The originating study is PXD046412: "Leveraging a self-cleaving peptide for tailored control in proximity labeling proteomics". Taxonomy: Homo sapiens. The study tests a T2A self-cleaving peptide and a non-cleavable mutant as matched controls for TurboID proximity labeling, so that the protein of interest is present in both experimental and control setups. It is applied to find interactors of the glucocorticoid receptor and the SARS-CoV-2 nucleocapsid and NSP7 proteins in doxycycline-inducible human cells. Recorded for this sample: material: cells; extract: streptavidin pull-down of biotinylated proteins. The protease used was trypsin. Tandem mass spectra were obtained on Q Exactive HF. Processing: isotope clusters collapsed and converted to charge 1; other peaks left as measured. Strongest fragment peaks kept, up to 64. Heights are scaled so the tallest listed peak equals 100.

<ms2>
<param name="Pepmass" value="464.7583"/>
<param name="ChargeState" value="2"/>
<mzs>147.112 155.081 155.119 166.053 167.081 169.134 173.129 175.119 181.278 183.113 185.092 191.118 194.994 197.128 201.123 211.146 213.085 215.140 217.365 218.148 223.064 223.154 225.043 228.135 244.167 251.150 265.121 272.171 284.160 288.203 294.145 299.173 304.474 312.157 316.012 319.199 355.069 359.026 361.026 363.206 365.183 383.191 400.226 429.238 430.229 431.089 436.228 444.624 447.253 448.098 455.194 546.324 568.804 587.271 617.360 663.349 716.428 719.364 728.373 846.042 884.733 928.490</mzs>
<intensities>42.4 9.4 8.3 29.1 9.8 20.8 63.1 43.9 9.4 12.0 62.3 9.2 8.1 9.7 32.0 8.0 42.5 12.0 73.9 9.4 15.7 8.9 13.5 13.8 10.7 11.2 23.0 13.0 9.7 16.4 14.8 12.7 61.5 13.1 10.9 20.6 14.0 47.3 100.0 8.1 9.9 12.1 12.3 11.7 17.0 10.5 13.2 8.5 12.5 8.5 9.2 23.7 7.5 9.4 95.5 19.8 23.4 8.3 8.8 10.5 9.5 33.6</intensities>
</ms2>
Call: DPVAVQTAK (confident, 99%)
Explained intensity: 34% | Cleavages seen: 7 of 8
Peak assignments:
147.112 y_1
185.092 a_2
201.123 y_2-17
213.085 b_2
218.148 y_2
284.160 a_3
294.145 b_3-18
312.157 b_3
319.199 y_3
365.183 b_4-18
383.191 b_4
429.238 y_4-18
430.229 y_4-17
447.253 y_4
546.324 y_5
617.360 y_6
716.428 y_7